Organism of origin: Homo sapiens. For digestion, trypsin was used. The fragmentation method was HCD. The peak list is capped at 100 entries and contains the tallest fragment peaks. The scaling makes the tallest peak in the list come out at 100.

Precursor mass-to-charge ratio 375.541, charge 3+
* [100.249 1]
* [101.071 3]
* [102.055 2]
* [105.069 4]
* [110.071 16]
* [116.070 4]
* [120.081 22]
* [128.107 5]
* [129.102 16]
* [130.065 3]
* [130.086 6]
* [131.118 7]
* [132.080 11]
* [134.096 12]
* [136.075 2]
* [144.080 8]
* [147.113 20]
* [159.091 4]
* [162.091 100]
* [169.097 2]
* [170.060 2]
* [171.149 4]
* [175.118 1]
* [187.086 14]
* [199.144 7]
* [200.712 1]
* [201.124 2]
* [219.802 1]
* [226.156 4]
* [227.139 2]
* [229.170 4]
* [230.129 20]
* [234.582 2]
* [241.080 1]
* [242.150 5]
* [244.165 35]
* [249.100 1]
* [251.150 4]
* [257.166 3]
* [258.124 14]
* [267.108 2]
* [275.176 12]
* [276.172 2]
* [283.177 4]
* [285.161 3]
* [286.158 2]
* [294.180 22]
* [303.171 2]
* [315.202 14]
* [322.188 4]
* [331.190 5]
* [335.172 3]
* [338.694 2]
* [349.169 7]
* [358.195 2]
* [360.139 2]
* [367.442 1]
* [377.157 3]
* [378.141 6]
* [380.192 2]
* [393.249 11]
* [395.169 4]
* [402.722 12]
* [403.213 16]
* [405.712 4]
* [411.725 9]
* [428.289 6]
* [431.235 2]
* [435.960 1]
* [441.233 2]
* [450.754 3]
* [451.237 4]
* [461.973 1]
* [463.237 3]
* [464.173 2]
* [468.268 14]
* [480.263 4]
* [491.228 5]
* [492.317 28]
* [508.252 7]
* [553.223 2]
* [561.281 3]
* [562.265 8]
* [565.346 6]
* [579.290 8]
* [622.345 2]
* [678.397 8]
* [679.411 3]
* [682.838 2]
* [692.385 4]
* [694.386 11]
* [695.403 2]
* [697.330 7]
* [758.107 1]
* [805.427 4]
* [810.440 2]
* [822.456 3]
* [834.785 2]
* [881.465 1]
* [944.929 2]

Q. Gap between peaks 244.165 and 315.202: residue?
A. Gap: 71.037 | Match: alanine (A) | Residue mass: 71.037

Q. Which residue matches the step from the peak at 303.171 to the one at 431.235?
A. A gap of 128.064 fits glutamine (Q), residue mass 128.059.

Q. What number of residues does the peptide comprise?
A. The peptide has 9 residues.

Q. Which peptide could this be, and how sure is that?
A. (ac)-FLQEHLAPK
Confidence in the match: secure, 99%

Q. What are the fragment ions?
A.
mz,ion
101.071,Imm-Q
102.055,Imm-E
110.071,Imm-H
120.081,Imm-F
129.102,y1-H2O
130.086,y1-NH3
147.113,y1
162.091,a1
169.097,int AP
226.156,y2-H2O
227.139,y2-NH3
242.150,int LQ
244.165,y2
249.100,int EH-H2O
251.150,int HL
267.108,int EH
275.176,a2
283.177,y5++
285.161,b2-H2O
303.171,b2
315.202,y3
322.188,int HLA
338.694,y6-H2O++
349.169,b5++
377.157,int QEH-H2O
380.192,int EHL
395.169,int QEH
402.722,y7-H2O++
403.213,y7-NH3++
405.712,b6++
411.725,y7++
428.289,y4
431.235,b3
441.233,b7++
468.268,y8++
508.252,int LQEH
565.346,y5
694.386,y6
697.330,b5
805.427,y7-NH3
822.456,y7
881.465,b7

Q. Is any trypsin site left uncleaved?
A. No site was missed.

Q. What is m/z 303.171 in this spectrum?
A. m/z 303.171 is labelled b2, which refers to the first 2 residues (FL), charge 1+.